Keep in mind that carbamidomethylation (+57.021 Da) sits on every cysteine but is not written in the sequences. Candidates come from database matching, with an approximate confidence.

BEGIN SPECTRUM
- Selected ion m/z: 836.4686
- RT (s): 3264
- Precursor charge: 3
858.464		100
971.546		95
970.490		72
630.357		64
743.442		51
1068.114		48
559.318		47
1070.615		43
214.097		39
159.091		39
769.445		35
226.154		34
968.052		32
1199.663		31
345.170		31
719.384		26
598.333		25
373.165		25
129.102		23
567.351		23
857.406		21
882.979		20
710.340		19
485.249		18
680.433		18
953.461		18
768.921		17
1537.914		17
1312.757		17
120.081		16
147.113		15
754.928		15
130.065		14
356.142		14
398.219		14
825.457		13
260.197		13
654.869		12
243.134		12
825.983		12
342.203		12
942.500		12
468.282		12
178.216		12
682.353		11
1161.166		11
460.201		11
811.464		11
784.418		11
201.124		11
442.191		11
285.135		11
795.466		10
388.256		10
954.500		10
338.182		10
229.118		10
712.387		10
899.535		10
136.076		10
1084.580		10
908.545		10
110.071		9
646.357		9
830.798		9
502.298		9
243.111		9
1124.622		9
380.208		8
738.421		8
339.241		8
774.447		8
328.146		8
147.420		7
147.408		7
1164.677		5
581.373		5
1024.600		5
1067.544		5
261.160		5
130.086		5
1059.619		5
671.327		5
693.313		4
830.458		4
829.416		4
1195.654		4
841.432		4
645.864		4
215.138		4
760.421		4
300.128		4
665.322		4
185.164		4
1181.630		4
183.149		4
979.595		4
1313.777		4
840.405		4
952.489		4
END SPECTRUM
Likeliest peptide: WWSLHFLPKLEVLDLAGNQLK
Certainty: 0.99
Modified residues: none | Chemical formula: C121H183N29O29 | Theoretical neutral mass: 2506.3737 Da | Precursor error: +4.1 ppm | Intensity explained: 83% | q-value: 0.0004 | Precursor neutral mass: 2506.384 Da | Residues the ladder does not order: none
Annotation: y1 +K (147.113) | y2 +L (260.197) | y3 +Q (388.256) | y4 +N (502.298) | y5 +G (559.318) | y6 +A (630.357) | y7 +L (743.442) | y8 +D (858.464) | y9 +L (971.546) | y10 +V (1070.615) | y11 +E (1199.663) | y12 +L (1312.757) | y14 +PK (1537.914) | y14^2+ (769.445) | y15^2+ +L (825.983) | y16^2+ +F (899.535) | y17^2+ +H (968.052) | y18^2+ +L (1024.600) | y19^2+ +S (1068.114) | y20^2+ +W (1161.166) | y20^3+ (774.447) | b2 +WW (373.165) | b3 +S (460.201) | b5 +LH (710.340) | b6 +F (857.406) | b7 +L (970.490) | b8 +P (1067.544) | b9 +K (1195.654) | b9^2+ (598.333) | b10^2+ +L (654.869) | b11^2+ +E (719.384) | b12^2+ +V (768.921) | b13^2+ +L (825.457) | b14^2+ +D (882.979) | b19^2+ (1124.622) | y1-18 (129.102) | y1-17 (130.086) | y4-17^2+ (243.134) | y8-17 (841.432) | y11-18 (1181.630) | y19-17^2+ (1059.619) | b3-18 (442.191) | b7-18 (952.489) | b10-18^2+ (645.864) | b10-17^2+ (646.357) | b12-17^2+ (760.421) | a2 (345.170) | a5 (682.353) | a6 (829.416) | a7 (942.500) | precursor-18^3+ (830.458) | precursor-17^3+ (830.798) | int SL (201.124) | int PK (226.154) | int EV (229.118) | int NQ (243.111) | int FL (261.160) | int HF (285.135) | int GNQ (300.128) | int SLH (338.182) | int LPK (339.241) | int LEV (342.203) | int LHF (398.219) | int PKLE (468.282) | int SLHF (485.249) | int PKLEV (567.351) | int PKLEVL (680.433) | H immonium (110.071) | F immonium (120.081) | W immonium (159.091) | y12 isotope (1313.777)

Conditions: The sample: run type: standard; material: synthetic tryptic peptide pool. The mass spectrometer used was Orbitrap Fusion ETD, with HCD as the fragmentation method. The peptides are synthetic standards.